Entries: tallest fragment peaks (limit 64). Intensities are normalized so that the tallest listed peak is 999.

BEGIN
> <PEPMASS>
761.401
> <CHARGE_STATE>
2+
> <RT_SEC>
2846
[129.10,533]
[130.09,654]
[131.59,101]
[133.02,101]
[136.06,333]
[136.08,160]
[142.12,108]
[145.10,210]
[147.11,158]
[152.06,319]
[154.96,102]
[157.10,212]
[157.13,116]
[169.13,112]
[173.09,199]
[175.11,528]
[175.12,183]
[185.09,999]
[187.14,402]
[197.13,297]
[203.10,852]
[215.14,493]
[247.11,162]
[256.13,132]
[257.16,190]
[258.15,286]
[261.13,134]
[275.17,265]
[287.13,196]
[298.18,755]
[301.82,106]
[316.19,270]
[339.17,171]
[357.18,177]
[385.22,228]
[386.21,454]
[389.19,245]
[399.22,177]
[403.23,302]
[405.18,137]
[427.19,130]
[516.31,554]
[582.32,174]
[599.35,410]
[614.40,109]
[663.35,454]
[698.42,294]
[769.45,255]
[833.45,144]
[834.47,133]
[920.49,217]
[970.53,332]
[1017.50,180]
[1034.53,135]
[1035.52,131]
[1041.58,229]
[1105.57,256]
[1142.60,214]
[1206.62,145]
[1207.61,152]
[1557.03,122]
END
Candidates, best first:
#1 TTITANSAVM(+15.99)LQQK (99%)
Intensity explained: 76%
Protein match: Plasmid stability/partitioning protein (PMIP34, B1VJ75)
Residues: 15-28
Precursor neutral mass: 1520.787 Da
Peak identities: y1 at 147.11; y2 at 275.17; y3 at 403.23; y4 at 516.31; y5 at 663.35; y7 at 833.45; y8 at 920.49; y9 at 1034.53; y10 at 1105.57; y11 at 1206.62; b2 at 203.10; b3 at 316.19; y1-H2O at 129.10; y1-NH3 at 130.09; y2-H2O at 257.16; y2-NH3 at 258.15; y3-H2O at 385.22; y3-NH3 at 386.21; y5-CH4SO at 599.35; y6-CH4SO at 698.42; y7-CH4SO at 769.45; y9-CH4SO at 970.53; y9-NH3 at 1017.50; b2-H2O at 185.09; b3-H2O at 298.18; b4-H2O at 399.22; a2 at 175.11; internal TA-CO at 145.10; internal TA at 173.09; internal TI-CO at 187.14; internal TI-H2O at 197.13; internal TI at 215.14; internal VM(+15.99) at 247.11; internal M(+15.99)L at 261.13; internal TAN at 287.13; internal M(+15.99)LQ at 389.19

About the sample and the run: The study covers Candida albicans and Proteus mirabilis HI4320. Experimental condition: strain: HI4320; medium: KBM cell culture medium; treatment: none (unconditioned medium); time: 5 h. Cleaved with trypsin. Run on Q Exactive HF.